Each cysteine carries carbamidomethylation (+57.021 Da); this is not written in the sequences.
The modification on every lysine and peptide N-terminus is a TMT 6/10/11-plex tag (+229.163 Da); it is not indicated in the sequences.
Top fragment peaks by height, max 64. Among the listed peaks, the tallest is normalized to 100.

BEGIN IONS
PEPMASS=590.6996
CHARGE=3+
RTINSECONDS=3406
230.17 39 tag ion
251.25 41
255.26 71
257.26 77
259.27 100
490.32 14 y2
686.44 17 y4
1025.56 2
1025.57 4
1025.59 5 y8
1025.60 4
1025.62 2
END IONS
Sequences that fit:
1. SAKPAGNPVNK - 90%
Modified residues: only the fixed ones
Molecular formula: C70[13C]12H139N18[15N]3O21
From protein: Small ribosomal subunit protein eS24 (MGAL_10B046296, A0A8B6BL09)
Position in protein: 187-197
Species: Mytilus galloprovincialis

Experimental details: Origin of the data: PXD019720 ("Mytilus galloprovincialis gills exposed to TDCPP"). Organism of origin: Mytilus galloprovincialis. Recorded for this sample: run type: fraction series; material: gills; mixed conditions: control, solvent control (acetone) and TDCPP 10 µg/L at 7 and 28 days; extract: high pH reversed-phase peptide fraction; fraction: fraction 7. Protease used: trypsin. Note that the instrument was LTQ Orbitrap Elite.